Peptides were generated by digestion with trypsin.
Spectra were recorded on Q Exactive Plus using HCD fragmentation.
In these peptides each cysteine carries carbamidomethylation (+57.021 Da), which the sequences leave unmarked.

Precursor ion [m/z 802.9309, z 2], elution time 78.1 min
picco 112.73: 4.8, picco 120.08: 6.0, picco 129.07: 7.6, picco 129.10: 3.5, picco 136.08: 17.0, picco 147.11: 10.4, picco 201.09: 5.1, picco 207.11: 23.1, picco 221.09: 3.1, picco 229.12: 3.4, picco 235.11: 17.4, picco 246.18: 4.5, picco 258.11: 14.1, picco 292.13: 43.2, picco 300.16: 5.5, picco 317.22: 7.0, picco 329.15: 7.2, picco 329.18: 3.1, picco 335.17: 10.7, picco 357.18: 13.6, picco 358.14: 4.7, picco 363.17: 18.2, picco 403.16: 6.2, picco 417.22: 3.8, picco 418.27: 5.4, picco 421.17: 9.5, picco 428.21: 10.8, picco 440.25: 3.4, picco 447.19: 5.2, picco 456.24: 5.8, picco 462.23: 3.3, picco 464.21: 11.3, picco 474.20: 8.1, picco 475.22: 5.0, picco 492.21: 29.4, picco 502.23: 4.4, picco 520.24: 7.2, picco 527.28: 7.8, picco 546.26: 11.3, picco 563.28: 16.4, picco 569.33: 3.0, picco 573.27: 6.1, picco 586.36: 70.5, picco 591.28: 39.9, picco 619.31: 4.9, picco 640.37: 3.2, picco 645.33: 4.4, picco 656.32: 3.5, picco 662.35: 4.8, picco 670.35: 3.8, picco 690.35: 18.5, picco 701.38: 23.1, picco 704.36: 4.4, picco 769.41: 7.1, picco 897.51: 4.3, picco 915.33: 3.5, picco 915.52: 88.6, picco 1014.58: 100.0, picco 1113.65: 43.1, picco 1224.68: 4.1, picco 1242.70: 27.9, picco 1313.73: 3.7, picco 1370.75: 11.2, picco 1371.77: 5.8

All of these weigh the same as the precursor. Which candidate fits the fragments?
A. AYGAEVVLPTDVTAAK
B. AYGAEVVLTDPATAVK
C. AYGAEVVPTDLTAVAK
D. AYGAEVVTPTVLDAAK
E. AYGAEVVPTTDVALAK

Answer: B

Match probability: 99%
Ion assignments: 129.07: GA internal | 129.10: y1-H2O | 136.08: immonium Y | 147.11: y1 | 201.09: AE internal | 207.11: a2 | 221.09: YG internal | 229.12: EV internal | 235.11: b2 | 246.18: y2 | 258.11: GAE internal | 292.13: b3 | 300.16: AEV internal | 317.22: y3 | 335.17: a4 | 357.18: GAEV internal | 363.17: b4 | 418.27: y4 | 421.17: YGAE internal | 440.25: PATAV internal | 464.21: a5 | 474.20: b5-H2O | 492.21: b5 | 563.28: a6 | 569.33: y6-NH3 | 573.27: b6-H2O | 586.36: y6 | 591.28: b6 | 662.35: a7 | 690.35: b7 | 701.38: y7 | 897.51: y9-H2O | 915.52: y9 | 1014.58: y10 | 1113.65: y11 | 1224.68: y12-H2O | 1242.70: y12 | 1313.73: y13 | 1370.75: y14